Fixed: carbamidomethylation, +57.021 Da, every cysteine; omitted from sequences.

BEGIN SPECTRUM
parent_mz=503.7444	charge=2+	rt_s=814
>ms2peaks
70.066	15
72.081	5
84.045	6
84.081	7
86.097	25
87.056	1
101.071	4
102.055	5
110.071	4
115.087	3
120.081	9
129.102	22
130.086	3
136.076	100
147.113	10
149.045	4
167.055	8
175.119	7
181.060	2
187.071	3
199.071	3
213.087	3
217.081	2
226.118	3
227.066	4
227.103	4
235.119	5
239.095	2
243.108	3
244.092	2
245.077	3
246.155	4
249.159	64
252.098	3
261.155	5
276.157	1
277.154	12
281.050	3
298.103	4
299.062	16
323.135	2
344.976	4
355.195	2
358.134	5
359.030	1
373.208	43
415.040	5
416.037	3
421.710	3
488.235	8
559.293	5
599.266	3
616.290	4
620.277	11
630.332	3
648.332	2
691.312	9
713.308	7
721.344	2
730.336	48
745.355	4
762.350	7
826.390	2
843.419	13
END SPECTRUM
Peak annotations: 147.11 [y1], 276.16 [y2], 373.21 [y3], 488.24 [y4], 616.29 [y5], 730.34 [y6], 843.42 [y7], 277.15 [b2], 129.10 [y1-H2O], 130.09 [y1-NH3], 355.20 [y3-H2O], 599.27 [y5-NH3], 713.31 [y6-NH3], 826.39 [y7-NH3], 249.16 [a2], 213.09 [internal DP], 227.10 [internal PE], 243.11 [internal NQ], 244.09 [internal QD], 358.13 [internal NQD], 70.07 [imm P], 84.05 [imm E-H2O], 84.08 [imm K-NH3], 86.10 [imm L/I], 87.06 [imm N], 101.07 [imm Q], 102.06 [imm E], 136.08 [imm Y]
Likeliest peptide: YLNQDPEK - 99%
Mods: none
Formula: C44H67N11O16
Theoretical neutral mass: 1005.4767 Da
Precursor mass error: -2.5 ppm
Backbone bonds with an ion: 7 of 7
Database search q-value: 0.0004
Source protein: Glutamate synthase [NADH] (NEZAVI_LOCUS211, A0A9P0E2J6)
Protein positions: 940-947
Protein's organism: Nezara viridula
Neutral mass: 1005.474 Da
Stretches of unproven order: none

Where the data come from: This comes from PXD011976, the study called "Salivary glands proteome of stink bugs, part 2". The sample is from Nezara viridula. Salivary gland proteomes of two phytophagous stink bugs, the invasive brown marmorated stink bug and the native southern green stink bug, were characterised by LC-MS/MS to compare salivary protein functions relevant to plant-insect interactions. This part of the dataset holds the southern green stink bug sample. Recorded for this sample: material: salivary glands; sex and stage: mature female; extract: soluble protein extract, trypsin digest. The proteins underwent trypsin digestion. Instrument: Q Exactive Plus.